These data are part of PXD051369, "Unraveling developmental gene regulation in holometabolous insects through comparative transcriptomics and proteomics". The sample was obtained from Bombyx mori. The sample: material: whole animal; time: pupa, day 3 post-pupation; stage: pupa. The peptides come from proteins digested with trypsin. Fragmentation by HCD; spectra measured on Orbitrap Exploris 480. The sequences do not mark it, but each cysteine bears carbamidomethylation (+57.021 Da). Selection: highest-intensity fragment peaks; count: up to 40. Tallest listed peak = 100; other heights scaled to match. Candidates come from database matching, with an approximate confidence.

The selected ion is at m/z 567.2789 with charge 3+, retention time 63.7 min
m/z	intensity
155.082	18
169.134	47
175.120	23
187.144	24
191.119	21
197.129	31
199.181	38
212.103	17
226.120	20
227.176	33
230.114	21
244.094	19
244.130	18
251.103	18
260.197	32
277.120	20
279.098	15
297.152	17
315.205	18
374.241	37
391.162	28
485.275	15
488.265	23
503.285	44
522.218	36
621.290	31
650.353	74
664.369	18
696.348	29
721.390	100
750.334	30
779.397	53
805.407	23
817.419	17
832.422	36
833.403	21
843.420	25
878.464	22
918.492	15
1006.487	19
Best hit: YDKDVETQAFENLK (secure)
Modifications: none; Molecular formula: C75H114N18O27; Calculated monoisotopic mass: 1698.8101 Da; Explained intensity: 52%; Precursor neutral mass: 1698.815 Da; Order not shown by the fragments: Y1-D2, K3-D4, T7-Q8, L13-K14
Peak identities: {"y6": 721.390, "y5": 650.353, "y4": 503.285, "y3": 374.241, "b4": 522.218, "y7-17": 832.422, "y2": 260.197, "b5": 621.290, "b6": 750.334, "internal-FEN": 391.162, "internal-TQ": 230.114, "internal-FE": 277.120, "internal-EN": 244.094, "internal-DK": 244.130, "a2": 251.103, "internal-TQ-18": 212.103, "y4-18": 485.275, "b2": 279.098}